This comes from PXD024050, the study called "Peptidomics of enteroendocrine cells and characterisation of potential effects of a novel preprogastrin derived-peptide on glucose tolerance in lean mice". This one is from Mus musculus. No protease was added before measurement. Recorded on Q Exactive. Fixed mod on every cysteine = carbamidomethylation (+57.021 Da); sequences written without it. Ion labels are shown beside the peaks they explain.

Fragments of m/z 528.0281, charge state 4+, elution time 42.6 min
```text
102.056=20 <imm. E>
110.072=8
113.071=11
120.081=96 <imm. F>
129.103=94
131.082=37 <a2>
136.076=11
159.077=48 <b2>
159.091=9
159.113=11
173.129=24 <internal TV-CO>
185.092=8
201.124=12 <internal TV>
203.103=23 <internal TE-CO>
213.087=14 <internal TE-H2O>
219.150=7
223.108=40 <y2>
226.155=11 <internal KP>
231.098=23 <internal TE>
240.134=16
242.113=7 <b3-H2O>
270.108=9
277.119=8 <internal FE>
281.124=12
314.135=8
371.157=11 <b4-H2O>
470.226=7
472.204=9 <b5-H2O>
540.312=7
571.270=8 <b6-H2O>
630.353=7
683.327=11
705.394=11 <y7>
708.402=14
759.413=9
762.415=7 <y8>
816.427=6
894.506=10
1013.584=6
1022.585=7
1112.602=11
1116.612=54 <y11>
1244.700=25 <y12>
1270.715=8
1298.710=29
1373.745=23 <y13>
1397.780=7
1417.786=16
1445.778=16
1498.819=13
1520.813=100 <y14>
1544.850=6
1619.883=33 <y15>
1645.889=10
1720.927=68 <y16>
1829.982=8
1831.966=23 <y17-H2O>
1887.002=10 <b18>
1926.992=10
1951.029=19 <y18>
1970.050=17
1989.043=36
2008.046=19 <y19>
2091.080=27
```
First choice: TGTETVFEKPKEGPAKSVFG
Reliability: 99%
Modifications: none
Error: +2.0 ppm
Matched intensity: 61%
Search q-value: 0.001